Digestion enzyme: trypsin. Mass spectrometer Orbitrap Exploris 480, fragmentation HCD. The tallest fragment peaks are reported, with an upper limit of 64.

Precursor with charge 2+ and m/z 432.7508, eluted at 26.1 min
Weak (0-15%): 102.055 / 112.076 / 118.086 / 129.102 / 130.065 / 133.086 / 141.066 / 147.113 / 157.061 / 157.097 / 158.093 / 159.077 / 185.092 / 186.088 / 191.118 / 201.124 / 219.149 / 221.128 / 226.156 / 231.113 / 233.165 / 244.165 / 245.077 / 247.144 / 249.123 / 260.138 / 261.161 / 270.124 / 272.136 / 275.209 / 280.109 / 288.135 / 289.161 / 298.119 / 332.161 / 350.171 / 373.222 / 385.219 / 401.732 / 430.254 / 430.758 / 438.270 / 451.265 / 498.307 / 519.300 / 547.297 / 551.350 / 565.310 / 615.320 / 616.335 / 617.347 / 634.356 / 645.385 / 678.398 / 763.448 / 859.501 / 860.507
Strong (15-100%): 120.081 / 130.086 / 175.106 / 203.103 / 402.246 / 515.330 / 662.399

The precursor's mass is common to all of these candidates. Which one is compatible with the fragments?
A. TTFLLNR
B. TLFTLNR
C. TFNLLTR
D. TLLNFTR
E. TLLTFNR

Choose A, TTFLLNR. b and y ions matched: 7 for A, 3 for B, 2 for C, 1 for D and 2 for E.

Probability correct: 99%
Ions assigned: imm. F at 120.081, y1-NH3 at 158.093, a2 at 175.106, b2-H2O at 185.092, b2 at 203.103, TF-CO internal at 221.128, TF-H2O internal at 231.113, FL-CO internal at 233.165, TF internal at 249.123, FL internal at 261.161, y2-NH3 at 272.136, y2 at 289.161, b3-H2O at 332.161, b3 at 350.171, y6-H2O 2+ at 373.222, y3-NH3 at 385.219, y3 at 402.246, y4-NH3 at 498.307, y4 at 515.330, y5 at 662.399, y6 at 763.448